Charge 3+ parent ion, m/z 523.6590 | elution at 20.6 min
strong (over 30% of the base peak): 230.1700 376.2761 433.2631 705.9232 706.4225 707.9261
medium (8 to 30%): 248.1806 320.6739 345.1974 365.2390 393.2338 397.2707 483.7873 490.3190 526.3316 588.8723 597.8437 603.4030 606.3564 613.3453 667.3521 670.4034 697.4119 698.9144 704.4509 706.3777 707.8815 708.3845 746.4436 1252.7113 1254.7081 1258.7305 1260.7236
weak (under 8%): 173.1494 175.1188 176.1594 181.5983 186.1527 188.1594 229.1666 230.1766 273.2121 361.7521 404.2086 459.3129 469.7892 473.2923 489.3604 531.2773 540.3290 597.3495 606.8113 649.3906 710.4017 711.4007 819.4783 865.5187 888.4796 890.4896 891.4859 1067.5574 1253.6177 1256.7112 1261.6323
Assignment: [TMT6plex]-YK[TMT6plex]DTINK[TMT6plex], probability 0.99
Mods: a TMT 6/10/11-plex tag on the N-terminus, a TMT 6/10/11-plex tag on K2 and a TMT 6/10/11-plex tag on K7
Intensity explained: 39%
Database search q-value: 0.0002
From protein: Rho-associated protein kinase 1 (Rock1, Q63644)
Location: 59-65
Precursor neutral mass: 1567.955 Da
Labelled peaks: intact tag at 230.1700 | b3(2+) at 433.2631 | y1 at 376.2761 | y2 at 490.3190 | y4 at 704.4509 | b4(2+) at 483.7873 | y6(2+) at 588.8723 | a1 at 365.2390 | y3 at 603.4030 | b1 at 393.2338 | y5 at 819.4783 | b3 at 865.5187 | y2-17 at 473.2923 | b6(2+) at 597.3495 | b5(2+) at 540.3290

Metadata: Taxonomy: Rattus norvegicus. Recorded for this sample: material: whole brain. The proteins were cleaved with trypsin. Mass spectrometer Orbitrap Fusion, fragmentation HCD.